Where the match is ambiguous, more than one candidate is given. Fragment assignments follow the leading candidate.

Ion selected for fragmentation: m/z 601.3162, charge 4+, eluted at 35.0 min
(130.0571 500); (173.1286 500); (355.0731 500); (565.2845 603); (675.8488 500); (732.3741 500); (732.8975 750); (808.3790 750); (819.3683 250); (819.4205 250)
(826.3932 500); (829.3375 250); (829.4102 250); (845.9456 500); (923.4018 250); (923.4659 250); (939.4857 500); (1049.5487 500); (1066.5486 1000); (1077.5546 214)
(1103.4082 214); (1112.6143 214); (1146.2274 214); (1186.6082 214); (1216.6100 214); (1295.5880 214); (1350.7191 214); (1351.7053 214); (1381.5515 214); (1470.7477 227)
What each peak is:
1066.55,y9
675.85,y11++ +FH
732.37,y12++ +L
845.95,y14++ +NL
826.39,b7
939.49,b8 +L
1049.55,y9-NH3
1186.61,y10-NH3
808.38,b7-H2O
Rank 1: EKPDLENLLFHPFFNEAITK
Confidence in the match: 0.90
Modified residues: none
Matched intensity: 43%
Bond coverage: 5 of 19
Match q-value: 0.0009
Neutral mass: 2401.236 Da
Order taken from the database: E1-E6, F10-H11, P12-K20

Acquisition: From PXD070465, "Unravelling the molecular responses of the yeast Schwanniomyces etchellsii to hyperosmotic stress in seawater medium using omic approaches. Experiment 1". Recorded for this sample: organism: Schwanniomyces etchellsii; strain: CECT 11406; material: yeast cells. Proteins were proteolysed with trypsin. Acquisition instrument: TripleTOF 6600+.